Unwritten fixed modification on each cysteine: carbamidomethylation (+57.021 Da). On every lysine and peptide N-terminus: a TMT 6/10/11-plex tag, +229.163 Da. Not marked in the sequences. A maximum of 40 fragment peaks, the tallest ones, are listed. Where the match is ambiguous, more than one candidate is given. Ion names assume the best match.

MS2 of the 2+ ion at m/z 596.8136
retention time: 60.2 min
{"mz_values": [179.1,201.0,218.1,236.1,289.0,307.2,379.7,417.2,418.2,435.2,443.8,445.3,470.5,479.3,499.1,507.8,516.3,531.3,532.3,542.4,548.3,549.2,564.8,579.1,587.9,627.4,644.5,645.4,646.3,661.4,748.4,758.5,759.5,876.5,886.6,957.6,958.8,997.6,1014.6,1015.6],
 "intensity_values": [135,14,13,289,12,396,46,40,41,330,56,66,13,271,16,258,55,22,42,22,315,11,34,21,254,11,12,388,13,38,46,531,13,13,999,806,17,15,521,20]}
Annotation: 179.1 y1, 236.1 y2, 307.2 y3, 435.2 y4, 548.3 y5, 661.4 y6, 748.4 y7, 445.3 b3, 532.3 b4, 645.4 b5, 758.5 b6, 886.6 b7, 957.6 b8, 1014.6 b9, 218.1 y2-H2O, 418.2 y4-NH3, 531.3 y5-NH3, 627.4 b5-H2O, 997.6 b9-NH3, 587.9 precursor-H2O(2+), 549.2 y5 M+1, 646.3 b5 M+1, 759.5 b6 M+1, 1015.6 b9 M+1
Top hit: SGASILQAGC
Assignment confidence: firm, 99%
Modified residues: only the fixed ones
Elemental formula: C46[13C]4H86N13[15N]O17S
Precursor mass error: +0.5 ppm
Backbone bonds with an ion: 7 of 9
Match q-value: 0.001
Protein match: Thioredoxin reductase 1, cytoplasmic (TXNRD1, Q16881)
Protein positions: 638-647
Specificity: one end was not made by the enzyme
Residues the ladder does not order: S1-A3

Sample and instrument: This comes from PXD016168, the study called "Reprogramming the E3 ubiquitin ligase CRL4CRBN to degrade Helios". Organism(s): Homo sapiens. Sample details: run type: fraction series; strain: Jurkat; material: cells; health: T-cell acute lymphoblastic leukemia cell line; time: 4 hours; tmt channels: vehicle (DMSO) x3, ALV1 1 µM, ALV2 1 µM; fraction: 10. Peptides were produced with trypsin as the protease. Acquired on Orbitrap Fusion Lumos with CID. Fragment tolerance: 0.5 m/z.